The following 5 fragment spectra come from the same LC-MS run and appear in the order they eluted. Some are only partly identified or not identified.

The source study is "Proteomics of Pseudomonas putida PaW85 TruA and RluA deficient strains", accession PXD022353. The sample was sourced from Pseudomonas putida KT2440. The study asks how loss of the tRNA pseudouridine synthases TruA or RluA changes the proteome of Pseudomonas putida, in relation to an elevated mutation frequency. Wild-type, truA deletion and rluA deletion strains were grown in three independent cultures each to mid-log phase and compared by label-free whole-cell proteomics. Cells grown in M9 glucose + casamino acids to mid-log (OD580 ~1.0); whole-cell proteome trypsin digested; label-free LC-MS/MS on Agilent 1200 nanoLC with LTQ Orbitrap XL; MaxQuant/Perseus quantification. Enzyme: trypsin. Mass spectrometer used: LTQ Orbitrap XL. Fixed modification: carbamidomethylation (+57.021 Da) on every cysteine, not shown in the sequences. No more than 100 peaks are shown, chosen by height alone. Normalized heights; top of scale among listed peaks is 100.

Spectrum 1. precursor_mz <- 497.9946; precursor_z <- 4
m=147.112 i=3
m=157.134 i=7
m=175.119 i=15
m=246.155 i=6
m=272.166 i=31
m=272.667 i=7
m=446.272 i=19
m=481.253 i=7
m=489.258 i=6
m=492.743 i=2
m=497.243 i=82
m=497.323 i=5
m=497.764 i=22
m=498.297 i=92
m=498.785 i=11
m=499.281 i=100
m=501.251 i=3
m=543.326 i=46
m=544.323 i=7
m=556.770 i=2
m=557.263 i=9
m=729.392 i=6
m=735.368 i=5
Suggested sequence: QVHSVAHGGAGEGGSDPSIAR
Probability correct: 90%
Fragment matches:
ion	m/z
y1+	175.12
y2+	246.16
y5++	272.17
y5++ isotope	272.67
y4+	446.27
b11++	501.25
y5+	543.33
b12-H2O++	556.77
b12-NH3++	557.26

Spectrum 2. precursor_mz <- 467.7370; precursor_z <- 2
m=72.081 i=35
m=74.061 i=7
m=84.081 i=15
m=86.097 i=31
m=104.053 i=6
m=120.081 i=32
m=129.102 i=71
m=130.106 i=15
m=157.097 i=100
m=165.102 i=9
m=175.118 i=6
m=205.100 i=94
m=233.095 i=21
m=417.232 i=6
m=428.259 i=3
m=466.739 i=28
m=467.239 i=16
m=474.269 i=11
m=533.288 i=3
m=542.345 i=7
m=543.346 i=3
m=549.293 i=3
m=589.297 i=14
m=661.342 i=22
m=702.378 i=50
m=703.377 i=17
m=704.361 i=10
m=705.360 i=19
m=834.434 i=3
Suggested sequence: TMLDNNVK
Probability correct: 80%
Not ruled out: anything else (20%)
Fragment matches:
ion	m/z
imm V	72.08
a1+	74.06
imm K-NH3	84.08
imm L/I	86.10
imm M	104.05
y1-H2O+	129.10
y1-H2O+ isotope	130.11
a2+	205.10
b2+	233.10
y4+	474.27
y5+	589.30
y6+	702.38
y6+ isotope	703.38

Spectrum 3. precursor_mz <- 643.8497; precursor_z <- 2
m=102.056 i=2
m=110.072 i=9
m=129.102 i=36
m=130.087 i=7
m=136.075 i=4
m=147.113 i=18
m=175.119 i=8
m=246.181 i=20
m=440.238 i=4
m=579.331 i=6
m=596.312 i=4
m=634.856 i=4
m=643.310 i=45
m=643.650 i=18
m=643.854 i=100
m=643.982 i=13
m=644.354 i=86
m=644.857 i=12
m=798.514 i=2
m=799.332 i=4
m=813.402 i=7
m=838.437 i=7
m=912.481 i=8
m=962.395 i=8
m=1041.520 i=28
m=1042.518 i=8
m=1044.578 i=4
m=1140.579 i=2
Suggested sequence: EVREEVAVEVK
Probability correct: 90%
Fragment matches:
ion	m/z
a1+	102.06
y1-H2O+	129.10
y1-NH3+	130.09
y1+	147.11
y2+	246.18
y10++	579.33
parent-H2O++	634.86
parent++	643.85
parent++ isotope	644.35
parent++ 2nd isotope	644.86
b7+	813.40
b8+	912.48
b9+	1041.52
b9+ isotope	1042.52
b10+	1140.58

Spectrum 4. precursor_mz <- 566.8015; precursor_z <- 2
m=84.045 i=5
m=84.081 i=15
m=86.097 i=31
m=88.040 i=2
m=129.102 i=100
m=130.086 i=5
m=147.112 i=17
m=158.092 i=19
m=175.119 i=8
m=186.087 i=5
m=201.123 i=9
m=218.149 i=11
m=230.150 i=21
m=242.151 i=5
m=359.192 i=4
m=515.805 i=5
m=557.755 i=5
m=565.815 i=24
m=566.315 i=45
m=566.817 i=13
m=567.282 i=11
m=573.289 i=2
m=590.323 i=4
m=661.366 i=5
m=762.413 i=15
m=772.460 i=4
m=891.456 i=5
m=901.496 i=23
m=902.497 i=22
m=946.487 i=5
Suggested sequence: GALETASTNLR
Probability correct: 98%
Fragment matches:
ion	m/z
imm E-H2O	84.05
imm L/I	86.10
y1-NH3+	158.09
y1+	175.12
b3+	242.15
y5+	590.32
y6+	661.37
y7+	762.41
y8+	891.46

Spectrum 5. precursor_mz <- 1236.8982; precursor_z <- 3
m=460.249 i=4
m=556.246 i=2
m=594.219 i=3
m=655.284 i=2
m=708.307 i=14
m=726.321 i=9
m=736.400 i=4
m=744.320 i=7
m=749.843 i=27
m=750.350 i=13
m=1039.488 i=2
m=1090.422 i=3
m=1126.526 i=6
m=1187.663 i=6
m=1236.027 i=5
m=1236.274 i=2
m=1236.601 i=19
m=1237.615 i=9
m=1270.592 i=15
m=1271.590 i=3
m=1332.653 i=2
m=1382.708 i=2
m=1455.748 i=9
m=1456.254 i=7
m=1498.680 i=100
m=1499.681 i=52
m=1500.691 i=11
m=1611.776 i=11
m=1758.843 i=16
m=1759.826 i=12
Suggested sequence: STPNSWAPMSYDPAMNTVFLPMGSSSTDIYGVER
Probability correct: 90%
Fragment matches:
ion	m/z
y4+	460.25
int(PNSWA)	556.25
int(PMSYD)	594.22
b6-H2O+	655.28
b7-H2O+	726.32
y6+	736.40
b7+	744.32
y14++	749.84
y14++ isotope	750.35
y9+	1039.49
y10+	1126.53
y12+	1270.59
y12+ isotope	1271.59
y14+	1498.68
y14+ isotope	1499.68
y14+ 2nd isotope	1500.69
y15+	1611.78
y16+	1758.84